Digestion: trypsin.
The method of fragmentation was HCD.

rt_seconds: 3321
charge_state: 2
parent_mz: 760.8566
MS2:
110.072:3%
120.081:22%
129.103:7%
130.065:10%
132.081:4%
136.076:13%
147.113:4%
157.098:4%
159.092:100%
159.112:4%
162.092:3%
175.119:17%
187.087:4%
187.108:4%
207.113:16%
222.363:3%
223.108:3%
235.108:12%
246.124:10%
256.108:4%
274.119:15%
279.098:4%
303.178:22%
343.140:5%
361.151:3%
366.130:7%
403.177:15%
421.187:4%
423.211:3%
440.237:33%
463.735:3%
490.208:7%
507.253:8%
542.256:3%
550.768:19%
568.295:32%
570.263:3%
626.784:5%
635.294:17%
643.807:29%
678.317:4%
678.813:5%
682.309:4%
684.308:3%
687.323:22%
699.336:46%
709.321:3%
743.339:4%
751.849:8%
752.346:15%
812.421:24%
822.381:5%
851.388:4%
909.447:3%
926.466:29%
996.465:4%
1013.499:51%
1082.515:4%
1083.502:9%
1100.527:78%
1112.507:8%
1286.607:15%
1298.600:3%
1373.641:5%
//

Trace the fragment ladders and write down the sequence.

A neutral mass of 1519.699 Da follows from the precursor at m/z 760.8566 with charge 2+.

From a start of water plus a proton (19.018), the y ions read from the C-terminal end:
y1 175.119: +156.101 = R
y2 303.178: +128.059 = Q
y3 440.237: +137.059 = H
y4 568.295: +128.058 = Q
y5 699.336: +131.041 = M
y6 812.421: +113.085 = L/I
y7 926.466: +114.045 = N
y8 1013.499: +87.033 = S
y9 1100.527: +87.028 = S
y10 1286.607: +186.080 = W
y11 1373.641: +87.034 = S
Spacing between the final y ion and MH+: 147.06 = F

Beginning at a proton (1.007), read the b ions from the N-terminus:
b2 235.108: +234.101 = tentatively A + Y, or F + S, or H + P, order unknown
b3 421.187: +186.079 = W
b ion 822.381: +401.194 = an unread stretch

We match the spectrum to FSWSSNLMQHQR, calculated mass 1519.699 Da. The steps do not tell L from I, so the letters chosen there are not shown by the ladders.

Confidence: 99%
Annotated peaks:
immonium H 110.072
immonium F 120.081
immonium W 159.092
y1 175.119
a2 207.113
b2 235.108
internal SW-CO 246.124
internal SW-H2O 256.108
internal SW 274.119
y2 303.178
internal SWS-H2O 343.140
internal SWS 361.151
b3-H2O 403.177
b3 421.187
y3-NH3 423.211
y3 440.237
y7++ 463.735
b4-H2O 490.208
y8++ 507.253
y9-NH3++ 542.256
y9++ 550.768
y4 568.295
y10-NH3++ 635.294
y10++ 643.807
y11-H2O++ 678.317
y11-NH3++ 678.813
y5-NH3 682.309
y11++ 687.323
y5 699.336
precursor-H2O++ 751.849
precursor-NH3++ 752.346
y6 812.421
b7 822.381
y7 926.466
y8-NH3 996.465
y8 1013.499
y9-H2O 1082.515
y9-NH3 1083.502
y9 1100.527
y10 1286.607
y11 1373.641